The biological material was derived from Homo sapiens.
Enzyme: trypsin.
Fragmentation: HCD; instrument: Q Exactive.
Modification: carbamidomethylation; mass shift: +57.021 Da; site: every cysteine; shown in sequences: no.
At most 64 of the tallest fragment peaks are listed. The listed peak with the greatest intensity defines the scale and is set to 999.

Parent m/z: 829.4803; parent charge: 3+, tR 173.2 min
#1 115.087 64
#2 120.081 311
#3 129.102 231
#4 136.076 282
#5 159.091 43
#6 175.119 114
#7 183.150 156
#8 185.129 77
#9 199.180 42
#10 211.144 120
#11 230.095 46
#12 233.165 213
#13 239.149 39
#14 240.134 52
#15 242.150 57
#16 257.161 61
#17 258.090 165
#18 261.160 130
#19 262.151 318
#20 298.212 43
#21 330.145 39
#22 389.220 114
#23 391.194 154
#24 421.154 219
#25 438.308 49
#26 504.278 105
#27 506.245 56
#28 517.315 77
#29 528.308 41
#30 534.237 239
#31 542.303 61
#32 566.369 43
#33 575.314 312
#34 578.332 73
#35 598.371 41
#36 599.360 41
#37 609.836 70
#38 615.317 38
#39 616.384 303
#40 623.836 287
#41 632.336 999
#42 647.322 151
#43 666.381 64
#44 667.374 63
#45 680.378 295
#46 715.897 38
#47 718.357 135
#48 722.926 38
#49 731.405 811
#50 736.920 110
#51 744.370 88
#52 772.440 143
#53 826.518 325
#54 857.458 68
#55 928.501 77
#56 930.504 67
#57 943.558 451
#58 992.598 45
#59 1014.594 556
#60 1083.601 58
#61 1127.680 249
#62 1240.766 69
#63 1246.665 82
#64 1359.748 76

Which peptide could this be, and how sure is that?
FIQKVPIPCYLIALVVGALESR
Confidence in the match: 99%

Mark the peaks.
120.081 Imm-F, 136.076 Imm-Y, 175.119 y1, 183.150 internal PI-CO, 185.129 internal IA, 211.144 internal PI, 230.095 internal PC-CO, 233.165 a2, 242.150 internal IQ, 257.161 internal QK, 258.090 internal PC, 261.160 b2, 262.151 y2, 298.212 internal LIA, 389.220 b3, 391.194 y3, 421.154 internal PCY, 438.308 internal KVPI, 504.278 y4, 517.315 b4, 534.237 internal IPCY, 542.303 b9++, 575.314 y5, 598.371 b5-H2O, 599.360 b5-NH3, 616.384 b5, 623.836 b10++, 632.336 y6, 647.322 internal PCYLI, 680.378 b11++, 718.357 internal PCYLIA, 731.405 y7, 736.920 b12++, 772.440 b13++, 826.518 b7, 943.558 y9, 1014.594 y10, 1083.601 b9, 1127.680 y11, 1240.766 y12, 1246.665 b10, 1359.748 b11

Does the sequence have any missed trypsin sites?
1 left uncut: after K4.

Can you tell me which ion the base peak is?
For m/z 632.336, the assignment is y6: the last 6 residues (GALESR), charge 1+.